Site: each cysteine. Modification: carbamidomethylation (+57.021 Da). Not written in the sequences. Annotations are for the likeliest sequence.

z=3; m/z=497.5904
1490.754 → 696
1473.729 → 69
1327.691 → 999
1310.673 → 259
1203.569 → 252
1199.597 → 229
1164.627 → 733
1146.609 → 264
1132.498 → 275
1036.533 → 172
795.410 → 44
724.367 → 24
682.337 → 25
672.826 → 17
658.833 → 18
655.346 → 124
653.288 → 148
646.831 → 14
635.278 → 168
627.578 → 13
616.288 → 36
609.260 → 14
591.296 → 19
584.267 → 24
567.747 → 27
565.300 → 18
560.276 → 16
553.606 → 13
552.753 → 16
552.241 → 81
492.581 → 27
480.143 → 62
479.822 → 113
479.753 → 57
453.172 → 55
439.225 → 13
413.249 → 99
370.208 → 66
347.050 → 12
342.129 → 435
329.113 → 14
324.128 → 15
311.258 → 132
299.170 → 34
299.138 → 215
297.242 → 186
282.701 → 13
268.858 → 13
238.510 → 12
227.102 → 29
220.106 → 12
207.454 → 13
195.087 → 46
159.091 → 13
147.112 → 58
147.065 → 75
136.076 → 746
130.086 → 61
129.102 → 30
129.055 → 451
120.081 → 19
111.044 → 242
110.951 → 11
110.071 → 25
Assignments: -
Possible identities: unidentified

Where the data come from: The material is from Homo sapiens. Sample conditions: strain: Jurkat T cells with Raji B cells; material: cell lysate; extract: Strep-Tactin affinity purification of PD-1 complexes. Digestion protease: trypsin. What were the spectra measured on? Orbitrap Fusion Lumos. The peak lists were processed by MaxQuant, which moves fragments of known charge to their 1+ m/z.